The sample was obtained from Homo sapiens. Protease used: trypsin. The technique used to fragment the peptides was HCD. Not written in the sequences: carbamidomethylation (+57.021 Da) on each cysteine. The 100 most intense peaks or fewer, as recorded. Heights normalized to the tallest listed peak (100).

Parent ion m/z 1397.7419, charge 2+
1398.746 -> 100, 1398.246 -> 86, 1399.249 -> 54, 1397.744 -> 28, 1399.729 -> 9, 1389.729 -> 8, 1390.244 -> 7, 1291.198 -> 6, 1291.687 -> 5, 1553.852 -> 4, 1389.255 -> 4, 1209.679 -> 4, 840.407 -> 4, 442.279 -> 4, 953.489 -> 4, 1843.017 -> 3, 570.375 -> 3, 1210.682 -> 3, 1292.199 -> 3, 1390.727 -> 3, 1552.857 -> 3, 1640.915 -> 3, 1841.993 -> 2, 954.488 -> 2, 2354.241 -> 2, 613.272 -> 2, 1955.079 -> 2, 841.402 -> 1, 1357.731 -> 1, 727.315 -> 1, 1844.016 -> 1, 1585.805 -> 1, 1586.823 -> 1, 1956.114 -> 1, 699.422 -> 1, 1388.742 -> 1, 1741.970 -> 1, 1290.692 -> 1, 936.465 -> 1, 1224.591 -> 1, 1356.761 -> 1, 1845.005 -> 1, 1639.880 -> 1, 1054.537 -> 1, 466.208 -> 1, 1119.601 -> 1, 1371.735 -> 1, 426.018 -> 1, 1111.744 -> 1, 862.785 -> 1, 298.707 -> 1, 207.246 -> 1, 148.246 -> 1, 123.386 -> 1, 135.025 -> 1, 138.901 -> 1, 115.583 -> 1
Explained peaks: {"442.279": "y4", "570.375": "y5", "699.422": "y6", "1209.679": "y10", "1356.761": "y11", "1552.857": "y13", "1639.880": "y14", "1841.993": "y16", "1955.079": "y17", "1290.692": "y22²⁺", "466.208": "b4", "613.272": "b5", "727.315": "b6", "840.407": "b7", "953.489": "b8", "1054.537": "b9", "1585.805": "b14", "936.465": "b8-NH3", "1224.591": "b11-H2O", "1388.742": "precursor-H2O²⁺", "1397.744": "precursor²⁺", "841.402": "b7 13C", "954.488": "b8 13C", "1210.682": "y10 13C", "1398.246": "precursor²⁺ 13C", "1398.746": "precursor²⁺ 13C2", "1399.249": "precursor²⁺ 13C3", "1553.852": "y13 13C"}
Call: VDNHFNLLTTSPVFPHYIEKPLGR
Confidence: 99%
PTMs: none
Elemental formula: C130H196N34O35
Calculated mass: 2793.4602 Da
Precursor mass error: +3.2 ppm
Bond coverage: 14 of 23
Neutral mass: 2793.469 Da
Residues whose order the peaks leave open: V1-D2, N3-H4, P12-V13, P15-I18, P21-R24